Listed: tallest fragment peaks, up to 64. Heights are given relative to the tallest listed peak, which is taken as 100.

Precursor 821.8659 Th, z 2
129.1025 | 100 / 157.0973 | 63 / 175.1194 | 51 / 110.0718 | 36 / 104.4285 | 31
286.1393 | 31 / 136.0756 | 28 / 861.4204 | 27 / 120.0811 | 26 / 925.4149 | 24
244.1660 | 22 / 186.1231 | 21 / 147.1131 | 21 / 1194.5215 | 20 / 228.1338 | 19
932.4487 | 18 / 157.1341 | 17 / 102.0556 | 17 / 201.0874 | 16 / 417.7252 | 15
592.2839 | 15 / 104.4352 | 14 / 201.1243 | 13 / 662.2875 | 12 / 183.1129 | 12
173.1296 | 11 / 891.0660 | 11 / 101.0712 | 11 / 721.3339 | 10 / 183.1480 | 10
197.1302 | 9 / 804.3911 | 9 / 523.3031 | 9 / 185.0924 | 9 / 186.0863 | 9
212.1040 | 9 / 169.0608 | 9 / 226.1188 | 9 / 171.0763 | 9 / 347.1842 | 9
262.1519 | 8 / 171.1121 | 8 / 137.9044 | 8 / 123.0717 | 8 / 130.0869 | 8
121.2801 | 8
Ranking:
#1 GVEVDM[Oxidation]AGFEAAM[Oxidation]QR	0.90
Error: +2.8 ppm; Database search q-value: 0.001; Measured neutral mass: 1641.717 Da
Fragment matches:
129.1025 | 100 "a2" / 157.0973 | 63 "b2" / 175.1194 | 51 "y1" / 110.0718 | 36 "?" / 104.4285 | 31 "?"
286.1393 | 31 "b3" / 136.0756 | 28 "?" / 861.4204 | 27 "y8-CH4SO" / 120.0811 | 26 "immonium F" / 925.4149 | 24 "y8"
244.1660 | 22 "?" / 186.1231 | 21 "?" / 147.1131 | 21 "?" / 1194.5215 | 20 "y11-CH4SO" / 228.1338 | 19 "?"
932.4487 | 18 "?" / 157.1341 | 17 "?" / 102.0556 | 17 "immonium E" / 201.0874 | 16 "?" / 417.7252 | 15 "?"
592.2839 | 15 "y5" / 104.4352 | 14 "?" / 201.1243 | 13 "?" / 662.2875 | 12 "?" / 183.1129 | 12 "?"
173.1296 | 11 "?" / 891.0660 | 11 "?" / 101.0712 | 11 "immonium Q" / 721.3339 | 10 "y6" / 183.1480 | 10 "?"
197.1302 | 9 "?" / 804.3911 | 9 "?" / 523.3031 | 9 "?" / 185.0924 | 9 "?" / 186.0863 | 9 "?"
212.1040 | 9 "?" / 169.0608 | 9 "?" / 226.1188 | 9 "?" / 171.0763 | 9 "?" / 347.1842 | 9 "?"
262.1519 | 8 "?" / 171.1121 | 8 "?" / 137.9044 | 8 "?" / 123.0717 | 8 "?" / 130.0869 | 8 "?"
121.2801 | 8 "?"

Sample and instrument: In terms of species, the sample is from Bordetella bronchiseptica. Conditions of this sample: material: cells; medium: Stainer-Scholte medium. Peptides were generated by digestion with trypsin. The instrument used was Q Exactive.